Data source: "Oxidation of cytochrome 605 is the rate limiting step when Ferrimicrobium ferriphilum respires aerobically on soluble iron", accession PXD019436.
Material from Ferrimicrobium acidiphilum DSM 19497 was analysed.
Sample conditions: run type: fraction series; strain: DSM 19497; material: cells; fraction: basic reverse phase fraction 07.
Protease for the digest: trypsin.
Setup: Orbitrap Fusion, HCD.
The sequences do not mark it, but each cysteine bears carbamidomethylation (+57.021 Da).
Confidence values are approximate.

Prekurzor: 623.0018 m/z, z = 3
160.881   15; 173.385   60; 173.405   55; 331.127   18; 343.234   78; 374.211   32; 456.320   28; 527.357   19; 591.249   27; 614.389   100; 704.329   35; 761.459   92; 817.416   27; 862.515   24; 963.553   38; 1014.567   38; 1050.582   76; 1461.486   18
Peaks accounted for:
343.234 y3 +PVK
456.320 y4 +L
527.357 y5 +A
614.389 y6 +S
761.459 y7 +F
862.515 y8 +T
963.553 y9 +T
1050.582 y10 +S
331.127 b4
591.249 b6 +LM(ox)
704.329 b7 +L
817.416 b8 +I
374.211 int. LM(ox)L
Peptide matches:
1. GSDALM(ox)LISTTFSALPVK [confident]
Mass error: +1.5 ppm
Bonds covered: 11 of 17
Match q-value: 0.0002
Protein: Lipoprotein LpqB (FEAC_19450, A0A0D8FST7)
Location: 266-283
Protein's organism: Ferrimicrobium acidiphilum
Neutral mass: 1865.984 Da
Residues whose order the peaks leave open: G1-A4, L5-M6, P16-K18